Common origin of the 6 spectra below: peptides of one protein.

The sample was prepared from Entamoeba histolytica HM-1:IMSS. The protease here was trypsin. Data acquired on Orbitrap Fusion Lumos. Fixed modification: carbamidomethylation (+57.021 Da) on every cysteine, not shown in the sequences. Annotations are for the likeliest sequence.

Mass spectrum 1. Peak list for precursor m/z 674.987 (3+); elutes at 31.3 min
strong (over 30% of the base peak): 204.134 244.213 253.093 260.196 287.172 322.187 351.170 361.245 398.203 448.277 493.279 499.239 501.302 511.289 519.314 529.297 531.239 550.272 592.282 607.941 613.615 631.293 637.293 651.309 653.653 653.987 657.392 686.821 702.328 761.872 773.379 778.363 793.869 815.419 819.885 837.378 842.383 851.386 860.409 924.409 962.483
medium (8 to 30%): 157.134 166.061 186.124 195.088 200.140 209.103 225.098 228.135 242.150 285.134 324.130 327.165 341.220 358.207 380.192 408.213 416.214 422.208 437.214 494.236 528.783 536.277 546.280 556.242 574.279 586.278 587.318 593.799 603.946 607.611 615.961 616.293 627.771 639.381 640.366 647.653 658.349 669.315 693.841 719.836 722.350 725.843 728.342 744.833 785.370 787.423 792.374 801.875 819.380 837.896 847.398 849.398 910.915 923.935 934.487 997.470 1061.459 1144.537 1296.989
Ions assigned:
204.134 → y2 +GK
351.170 → y3 +M[Oxidation]
422.208 → y4 +A
550.272 → y5 +Q
651.309 → y6 +T
722.350 → y7 +A
837.378 → y8 +D
924.409 → y9 +S
1061.459 → y10 +H
531.239 → y10 2+
793.869 → y15 2+
851.386 → y16 2+ +D
613.615 → y17 3+ +H
637.293 → y18 3+ +A
322.187 → b3 +IAH
437.214 → b4 +D
574.279 → b5 +H
631.293 → b6 +G
702.328 → b7 +A
815.419 → b8 +L
408.213 → b8 2+
962.483 → b9 +F
593.799 → b11 2+ +HS
686.821 → b13 2+ +DA
186.124 → y2-H2O
287.172 → y3-CH4SO
358.207 → y4-CH4SO
587.318 → y6-CH4SO
658.349 → y7-CH4SO
773.379 → y8-CH4SO
819.380 → y8-H2O
860.409 → y9-CH4SO
997.470 → y10-CH4SO
499.239 → y10-CH4SO 2+
1144.537 → y11-CH4SO
761.872 → y15-CH4SO 2+
785.370 → y15-NH3 2+
842.383 → y16-H2O 2+
910.915 → y17-H2O 2+
728.342 → b14-H2O 2+
792.374 → b15-H2O 2+
157.134 → a2
546.280 → a5
787.423 → a8
934.487 → a9
653.653 → p-CH4SO 3+
669.315 → p-NH3 3+
242.150 → GAL internal
324.130 → AHD internal
653.987 → p-CH4SO 3+ M+1
Candidate sequences: {"IAHDHGALFHSDATQAM[Oxidation]GK": "very strong"}

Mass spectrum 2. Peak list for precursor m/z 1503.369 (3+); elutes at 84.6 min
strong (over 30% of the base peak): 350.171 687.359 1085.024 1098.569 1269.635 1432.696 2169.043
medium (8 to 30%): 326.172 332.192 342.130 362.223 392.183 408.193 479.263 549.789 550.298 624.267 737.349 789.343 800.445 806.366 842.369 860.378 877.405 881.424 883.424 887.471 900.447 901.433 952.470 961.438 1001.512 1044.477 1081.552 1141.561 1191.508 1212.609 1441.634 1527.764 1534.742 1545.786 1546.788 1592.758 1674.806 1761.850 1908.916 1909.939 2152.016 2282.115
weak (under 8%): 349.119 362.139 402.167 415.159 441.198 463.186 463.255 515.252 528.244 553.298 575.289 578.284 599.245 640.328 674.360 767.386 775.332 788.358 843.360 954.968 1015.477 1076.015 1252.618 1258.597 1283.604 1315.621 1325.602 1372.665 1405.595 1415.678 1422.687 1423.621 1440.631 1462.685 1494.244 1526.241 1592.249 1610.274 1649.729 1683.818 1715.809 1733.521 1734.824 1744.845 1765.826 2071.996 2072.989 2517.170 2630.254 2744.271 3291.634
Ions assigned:
332.192 → y3 +GQK
479.263 → y4 +F
550.298 → y5 +A
687.359 → y6 +H
800.445 → y7 +L
887.471 → y8 +S
1001.512 → y9 +N
1098.569 → y10 +P
549.789 → y10 2+
1212.609 → y11 +N
1269.635 → y12 +G
1432.696 → y13 +Y
1545.786 → y14 +I
1674.806 → y15 +E
1761.850 → y16 +S
881.424 → y16 2+
1908.916 → y17 +F
954.968 → y17 2+
2071.996 → y18 +Y
2169.043 → y19 +P
1085.024 → y19 2+
2282.115 → y20 +L
1141.561 → y20 2+
1258.597 → y22 2+ +SM[Oxidation]
2630.254 → y23 +N
1315.621 → y23 2+
1534.742 → y27 2+
1592.249 → y28 2+ +D
350.171 → b3 +SVY
463.255 → b4 +L
578.284 → b5 +D
806.366 → b7 +NN
877.405 → b8 +A
1325.602 → b12
1440.631 → b13 +D
1081.552 → y10-NH3
1252.618 → y12-NH3
1415.678 → y13-NH3
1527.764 → y14-H2O
1744.845 → y16-NH3
2152.016 → y19-NH3
1076.015 → y19-H2O 2+
1526.241 → y27-NH3 2+
788.358 → b7-H2O
789.343 → b7-NH3
860.378 → b8-NH3
961.438 → b9-NH3
1423.621 → b13-NH3
326.172 → PEV internal
342.130 → DPE internal
349.119 → NSM[Oxidation] internal
362.139 → M[Oxidation]VD internal
392.183 → YLD internal
408.193 → PYF internal
415.159 → DNNA internal
441.198 → VDPE internal
463.186 → TM[Oxidation]VD internal
553.298 → PEVLN internal
624.267 → PYFSE internal
640.328 → PEVLNS internal
737.349 → PYFSEI internal
1441.634 → b13 M+1
1546.788 → y14 M+1
1592.758 → y28 2+ M+1
2072.989 → y18 M+1
Candidate sequences: {"SVYLDNNATTM[Oxidation]VDPEVLNSM[Oxidation]LPYFSEIYGNPNSLHAFGQK": "very strong"}

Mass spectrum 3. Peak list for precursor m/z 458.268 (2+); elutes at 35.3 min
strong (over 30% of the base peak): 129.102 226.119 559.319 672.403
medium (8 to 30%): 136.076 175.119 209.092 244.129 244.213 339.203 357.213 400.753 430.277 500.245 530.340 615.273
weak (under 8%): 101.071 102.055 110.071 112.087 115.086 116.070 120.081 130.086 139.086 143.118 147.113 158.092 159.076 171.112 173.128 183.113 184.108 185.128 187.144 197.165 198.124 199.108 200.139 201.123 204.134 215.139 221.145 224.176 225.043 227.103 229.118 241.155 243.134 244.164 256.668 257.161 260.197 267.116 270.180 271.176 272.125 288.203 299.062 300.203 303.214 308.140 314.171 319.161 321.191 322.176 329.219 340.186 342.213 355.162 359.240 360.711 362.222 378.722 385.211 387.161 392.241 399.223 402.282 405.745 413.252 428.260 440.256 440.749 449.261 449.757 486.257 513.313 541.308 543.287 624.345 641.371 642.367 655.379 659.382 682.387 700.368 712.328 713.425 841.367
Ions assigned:
175.119 → y1 +R
288.203 → y2 +L
359.240 → y3 +A
430.277 → y4 +A
559.319 → y5 +E
672.403 → y6 +L
400.753 → y7 2+ +K
244.129 → b2 +DK
357.213 → b3 +L
486.257 → b4 +E
158.092 → y1-NH3
271.176 → y2-NH3
342.213 → y3-NH3
413.252 → y4-NH3
541.308 → y5-H2O
655.379 → y6-NH3
392.241 → y7-NH3 2+
226.119 → b2-H2O
227.103 → b2-NH3
339.203 → b3-H2O
340.186 → b3-NH3
329.219 → a3
449.261 → p-H2O 2+
449.757 → p-NH3 2+
185.128 → AL internal
215.139 → LE-CO internal
243.134 → LE internal
272.125 → EAA internal
314.171 → LEA internal
385.211 → LEAA internal
102.055 → E immonium
112.087 → R-NH3 immonium
Candidate sequences: {"DKLEAALR": "very strong"}

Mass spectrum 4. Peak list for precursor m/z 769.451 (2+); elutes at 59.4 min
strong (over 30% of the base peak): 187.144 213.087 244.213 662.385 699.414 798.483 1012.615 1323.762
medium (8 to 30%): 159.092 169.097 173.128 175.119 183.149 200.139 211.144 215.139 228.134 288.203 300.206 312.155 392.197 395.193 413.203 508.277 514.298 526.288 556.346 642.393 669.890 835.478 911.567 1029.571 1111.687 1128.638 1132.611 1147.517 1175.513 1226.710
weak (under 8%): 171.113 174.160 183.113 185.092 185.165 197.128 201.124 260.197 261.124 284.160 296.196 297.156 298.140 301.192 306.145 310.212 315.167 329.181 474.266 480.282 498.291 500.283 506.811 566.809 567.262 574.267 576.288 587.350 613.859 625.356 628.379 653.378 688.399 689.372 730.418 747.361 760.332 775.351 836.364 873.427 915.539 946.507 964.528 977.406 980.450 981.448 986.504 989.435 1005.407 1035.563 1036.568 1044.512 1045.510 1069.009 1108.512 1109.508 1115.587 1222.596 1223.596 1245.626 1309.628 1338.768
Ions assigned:
175.119 → y1 +R
288.203 → y2 +L
514.298 → y4 +PE
642.393 → y5 +K
699.414 → y6 +G
798.483 → y7 +V
911.567 → y8 +I
1012.615 → y9 +T
506.811 → y9 2+
1111.687 → y10 +V
556.346 → y10 2+
1226.710 → y11 +D
613.859 → y11 2+
1323.762 → y12 +P
662.385 → y12 2+
215.139 → b2 +TI
526.288 → b5 +PDV
653.378 → y12-H2O 2+
197.128 → b2-H2O
508.277 → b5-H2O
187.144 → a2
498.291 → a5
173.128 → VT-CO internal
183.113 → VT-H2O internal
183.149 → IP-CO internal
185.092 → PD-CO internal
201.124 → VT internal
211.144 → IP internal
213.087 → PD internal
312.155 → PDV internal
413.203 → PDVT internal
625.356 → PDVTIV internal
Candidate sequences: {"TIPDVTIVGKPELR": "very strong"}

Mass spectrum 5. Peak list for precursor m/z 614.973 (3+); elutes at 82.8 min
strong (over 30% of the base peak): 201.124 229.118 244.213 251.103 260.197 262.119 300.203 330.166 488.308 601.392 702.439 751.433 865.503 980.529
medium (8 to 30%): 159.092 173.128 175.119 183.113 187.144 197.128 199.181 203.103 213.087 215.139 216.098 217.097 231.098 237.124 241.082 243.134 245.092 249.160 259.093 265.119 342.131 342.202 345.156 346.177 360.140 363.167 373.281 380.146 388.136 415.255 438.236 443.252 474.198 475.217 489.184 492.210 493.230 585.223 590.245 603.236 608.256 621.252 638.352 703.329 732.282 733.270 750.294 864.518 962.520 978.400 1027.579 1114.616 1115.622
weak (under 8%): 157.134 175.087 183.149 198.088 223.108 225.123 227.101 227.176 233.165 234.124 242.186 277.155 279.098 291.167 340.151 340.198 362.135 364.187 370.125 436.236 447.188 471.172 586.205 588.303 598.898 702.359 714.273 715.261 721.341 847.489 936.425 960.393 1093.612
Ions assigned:
260.197 → y2 +IK
373.281 → y3 +I
187.144 → y3 2+
488.308 → y4 +D
601.392 → y5 +I
702.439 → y6 +T
865.503 → y7 +Y
980.529 → y8 +D
1093.612 → y9 +I
262.119 → b2 +FN
363.167 → b3 +T
492.210 → b4 +E
621.252 → b5 +E
750.294 → b6 +E
978.400 → b8 +ID
242.186 → y2-H2O
847.489 → y7-H2O
962.520 → y8-H2O
245.092 → b2-NH3
345.156 → b3-H2O
474.198 → b4-H2O
603.236 → b5-H2O
732.282 → b6-H2O
733.270 → b6-NH3
960.393 → b8-H2O
234.124 → a2
197.128 → TI-H2O internal
198.088 → NT-H2O internal
199.181 → II-CO internal
201.124 → ID-CO internal
203.103 → TE-CO internal
213.087 → TE-H2O internal
215.139 → TI internal
216.098 → NT internal
225.123 → EI-H2O internal
227.176 → II internal
229.118 → ID internal
231.098 → TE internal
237.124 → YT-CO internal
241.082 → EE-H2O internal
243.134 → EI internal
251.103 → DY-CO internal
259.093 → EE internal
265.119 → YT internal
279.098 → DY internal
330.166 → TID internal
342.131 → TEE-H2O internal
342.202 → IDI internal
360.140 → TEE internal
362.135 → DYT-H2O internal
370.125 → EEE-H2O internal
380.146 → DYT internal
388.136 → EEE internal
443.252 → TIDI internal
489.184 → TEEE internal
493.230 → IDYT internal
Candidate sequences: {"FNTEEEIDYTIDIIK": "very strong"}

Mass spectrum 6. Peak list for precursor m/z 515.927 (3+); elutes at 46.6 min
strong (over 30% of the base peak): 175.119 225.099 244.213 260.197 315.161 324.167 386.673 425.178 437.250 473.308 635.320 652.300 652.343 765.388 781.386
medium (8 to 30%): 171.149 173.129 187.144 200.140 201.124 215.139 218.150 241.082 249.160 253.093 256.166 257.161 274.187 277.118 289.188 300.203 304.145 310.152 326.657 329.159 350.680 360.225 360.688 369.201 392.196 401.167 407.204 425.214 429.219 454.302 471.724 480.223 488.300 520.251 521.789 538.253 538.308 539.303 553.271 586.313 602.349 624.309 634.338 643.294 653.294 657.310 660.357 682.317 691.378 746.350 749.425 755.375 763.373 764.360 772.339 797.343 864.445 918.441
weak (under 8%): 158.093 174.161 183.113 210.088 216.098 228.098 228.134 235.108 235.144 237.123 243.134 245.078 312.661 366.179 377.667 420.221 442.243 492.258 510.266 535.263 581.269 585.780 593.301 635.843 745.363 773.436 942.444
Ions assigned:
175.119 → y1 +R
274.187 → y2 +V
437.250 → y3 +Y
652.343 → y5 +NT
781.386 → y6 +E
310.152 → b3 +ATH
425.178 → b4 +D
652.300 → b6 +IN
326.657 → b6 2+
765.388 → b7 +I
158.093 → y1-NH3
257.161 → y2-NH3
420.221 → y3-NH3
634.338 → y5-H2O
635.320 → y5-NH3
763.373 → y6-H2O
764.360 → y6-NH3
520.251 → b5-H2O
624.309 → a6
366.179 → HDI internal
480.223 → HDIN internal
Candidate sequences: {"ATHDINIENTYVR": "very strong"}
Apparently also in the isolation window: SHVTQEDFELAAAK (3+), giving y2 218.150, b2 225.099, y3 289.188, b3 324.167, y4 360.225, b4 425.214, y5 473.308, b5 553.271, y6 602.349, b6 682.317, y7 749.425, b7 797.343, y8 864.445

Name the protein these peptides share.
cysteine desulfurase (EHI_136380, A0A8U0WPM8).

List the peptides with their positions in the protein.
SVYLDNNATTMVDPEVLNSMLPYFSEIYGNPNSLHAFGQK (6-45), IAHDHGALFHSDATQAMGK (171-189), ATHDINIENTYVR (259-271), DKLEAALR (275-282), TIPDVTIVGKPELR (283-296), FNTEEEIDYTIDIIK (362-376).

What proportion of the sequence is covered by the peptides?
Residues covered: 109; residues in the protein: 390; coverage: 28%.